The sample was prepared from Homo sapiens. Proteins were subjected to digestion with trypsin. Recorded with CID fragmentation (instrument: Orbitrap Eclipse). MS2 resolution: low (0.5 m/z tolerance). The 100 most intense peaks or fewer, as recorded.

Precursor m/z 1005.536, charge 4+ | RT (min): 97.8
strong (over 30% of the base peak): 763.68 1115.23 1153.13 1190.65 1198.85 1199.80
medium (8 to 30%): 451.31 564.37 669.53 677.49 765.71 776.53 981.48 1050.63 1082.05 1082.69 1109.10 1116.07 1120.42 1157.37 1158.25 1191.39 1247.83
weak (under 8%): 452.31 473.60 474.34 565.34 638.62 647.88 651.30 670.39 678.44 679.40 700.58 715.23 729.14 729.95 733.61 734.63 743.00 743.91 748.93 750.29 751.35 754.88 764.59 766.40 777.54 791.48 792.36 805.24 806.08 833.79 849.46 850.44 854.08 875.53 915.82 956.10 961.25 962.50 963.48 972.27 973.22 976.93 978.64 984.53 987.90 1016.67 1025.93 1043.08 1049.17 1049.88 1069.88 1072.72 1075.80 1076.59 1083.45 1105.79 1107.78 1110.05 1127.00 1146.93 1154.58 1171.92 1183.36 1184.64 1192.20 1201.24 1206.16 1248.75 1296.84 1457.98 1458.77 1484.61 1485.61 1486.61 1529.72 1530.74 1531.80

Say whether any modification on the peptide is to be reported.
Yes. Reportable: a TMTpro tag on the N-terminus, a TMTpro tag on K14, phosphorylation on T17 and a TMTpro tag on K28.

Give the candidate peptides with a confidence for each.
(+304.21)-DMSPLSETEMALGK(+304.21)DVT(+79.97)PPPETEVVLIK(+304.21) (0.90)

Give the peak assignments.
451.31 is y1, 564.37 is y2, 677.49 is y3, 776.53 is y4, 1105.79 is y7, 763.68 is y11^2, 961.25 is y14^2, 1107.78 is b15^2, 1247.83 is b17^2, 1198.85 is b17-98^2, 981.48 is precursor-98^4, 452.31 is y1 iso1, 565.34 is y2 iso1, 678.44 is y3 iso1, 777.54 is y4 iso1

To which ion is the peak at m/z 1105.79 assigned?
Ion: y7. m/z: 1105.79. Corresponds to the last 7 residues (TEVVLIK), charge 1+.

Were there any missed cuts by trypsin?
Count: 1. Location: after K14.

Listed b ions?
b15 and b17.

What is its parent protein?
Microtubule-associated protein 4 (MAP4, P27816), residues 505 to 532.